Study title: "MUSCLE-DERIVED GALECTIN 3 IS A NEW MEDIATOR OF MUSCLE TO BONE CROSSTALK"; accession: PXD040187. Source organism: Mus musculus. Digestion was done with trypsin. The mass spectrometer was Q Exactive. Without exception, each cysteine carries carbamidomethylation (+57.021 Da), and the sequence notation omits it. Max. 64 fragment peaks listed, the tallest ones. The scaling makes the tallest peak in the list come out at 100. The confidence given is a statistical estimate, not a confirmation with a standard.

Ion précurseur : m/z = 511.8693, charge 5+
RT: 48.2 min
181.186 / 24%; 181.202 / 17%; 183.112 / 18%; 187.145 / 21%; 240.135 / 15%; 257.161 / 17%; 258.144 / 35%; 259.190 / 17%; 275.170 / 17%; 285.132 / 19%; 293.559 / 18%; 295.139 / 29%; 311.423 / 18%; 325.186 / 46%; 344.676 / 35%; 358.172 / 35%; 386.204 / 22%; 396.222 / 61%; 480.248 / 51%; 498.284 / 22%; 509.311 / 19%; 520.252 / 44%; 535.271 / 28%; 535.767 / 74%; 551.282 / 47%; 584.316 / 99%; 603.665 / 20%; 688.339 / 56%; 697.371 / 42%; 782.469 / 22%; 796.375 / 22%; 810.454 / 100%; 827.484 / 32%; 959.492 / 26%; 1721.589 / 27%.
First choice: [Acetyl]-AMKAVCVLKGDGPVQGTIHFEQK
Conf.: uncertain
Measured neutral mass: 2554.310 Da
Peak labels:
| m/z | ion |
|---|---|
| 257.161 | y2-H2O |
| 258.144 | y2-NH3 |
| 275.170 | y2 |
| 325.186 | internal PVQ |
| 344.676 | y5++ |
| 358.172 | internal KGDG |
| 386.204 | y3-H2O |
| 480.248 | y8++ |
| 535.271 | y9-H2O++ |
| 535.767 | y9-NH3++ |
| 551.282 | y4 |
| 688.339 | y5 |
| 959.492 | y8 |